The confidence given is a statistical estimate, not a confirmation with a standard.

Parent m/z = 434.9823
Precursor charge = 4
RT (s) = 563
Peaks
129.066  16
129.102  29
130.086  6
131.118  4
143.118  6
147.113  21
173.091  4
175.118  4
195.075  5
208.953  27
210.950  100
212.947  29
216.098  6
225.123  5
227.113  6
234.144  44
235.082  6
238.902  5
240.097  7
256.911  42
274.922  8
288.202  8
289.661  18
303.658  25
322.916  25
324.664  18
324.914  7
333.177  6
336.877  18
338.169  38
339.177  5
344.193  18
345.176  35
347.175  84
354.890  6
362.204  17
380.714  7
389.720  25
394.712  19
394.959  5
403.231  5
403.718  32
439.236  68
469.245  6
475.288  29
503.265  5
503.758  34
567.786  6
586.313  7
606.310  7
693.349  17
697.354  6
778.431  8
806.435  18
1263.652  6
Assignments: 147.11 y(1)+; 234.14 y(2)+; 362.20 y(3)+; 475.29 y(4)+; 606.31 b(5)+; 303.66 b(5)++; 693.35 b(6)+; 347.18 b(6)++; 806.44 b(7)+; 403.72 b(7)++; 439.24 b(8)++; 503.76 b(9)++; 567.79 b(10)++; 129.10 y(1)-H2O+; 130.09 y(1)-NH3+; 344.19 y(3)-H2O+; 345.18 y(3)-NH3+; 173.09 y(3)-NH3++; 586.31 y(5)-NH3+; 227.11 b(2)-NH3+; 338.17 b(6)-H2O++; 394.71 b(7)-H2O++; 778.43 a(7)+; 216.10 internal QS
First choice: SRPQHSIAEQQLQSK
Match probability: 99%
Modified residues: none; Molecular formula: C72H121N25O25; Monoisotopic mass: 1735.8965 Da; Precursor mass error: +2.0 ppm; Matched intensity: 57%; Backbone bonds with an ion: 10 of 14; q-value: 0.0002; Protein match: tRNA-splicing endonuclease subunit Sen2 (tsen2.L, Q6GPB4); Position in protein: 73-87; Precursor neutral mass: 1735.900 Da; Residues the ladder does not order: S1-H5

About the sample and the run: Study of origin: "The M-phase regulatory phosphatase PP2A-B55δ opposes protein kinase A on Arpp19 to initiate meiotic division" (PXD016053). The sample was prepared from Xenopus laevis. The digest was prepared with trypsin. The measurements were made on Q Exactive Plus.